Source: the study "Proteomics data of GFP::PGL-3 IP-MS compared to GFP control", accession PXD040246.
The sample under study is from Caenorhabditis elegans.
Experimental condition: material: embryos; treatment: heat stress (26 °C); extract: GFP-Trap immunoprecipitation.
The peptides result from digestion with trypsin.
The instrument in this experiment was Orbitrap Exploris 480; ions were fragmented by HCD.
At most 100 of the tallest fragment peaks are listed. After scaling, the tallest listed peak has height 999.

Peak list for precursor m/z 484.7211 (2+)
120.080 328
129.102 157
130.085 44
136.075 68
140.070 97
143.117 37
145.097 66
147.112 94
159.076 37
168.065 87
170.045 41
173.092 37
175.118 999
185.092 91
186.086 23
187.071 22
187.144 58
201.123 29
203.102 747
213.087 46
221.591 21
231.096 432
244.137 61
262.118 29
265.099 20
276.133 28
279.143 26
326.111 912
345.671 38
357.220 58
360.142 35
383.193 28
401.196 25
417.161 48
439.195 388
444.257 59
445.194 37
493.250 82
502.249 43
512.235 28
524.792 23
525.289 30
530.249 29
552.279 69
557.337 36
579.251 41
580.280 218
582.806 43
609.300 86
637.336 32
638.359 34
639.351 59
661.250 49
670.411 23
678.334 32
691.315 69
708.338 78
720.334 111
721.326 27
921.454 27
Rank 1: TEEGLIC[Trioxidation]R
How sure: fairly high, 90%
Mods: trioxidation on C7
Intensity explained: 61%
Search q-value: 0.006
Precursor neutral mass: 967.428 Da
Order not fixed by the main ion series: T1-E2
Fragment assignments: 159.076 = internal EG-CO; 175.118 = y1; 187.071 = internal EG; 203.102 = a2; 213.087 = b2-H2O; 231.096 = b2; 326.111 = y2; 360.142 = b3; 417.161 = b4; 439.195 = y3; 502.249 = a5; 512.235 = b5-H2O; 530.249 = b5; 552.279 = y4; 609.300 = y5; 720.334 = y6-H2O; 721.326 = y6-NH3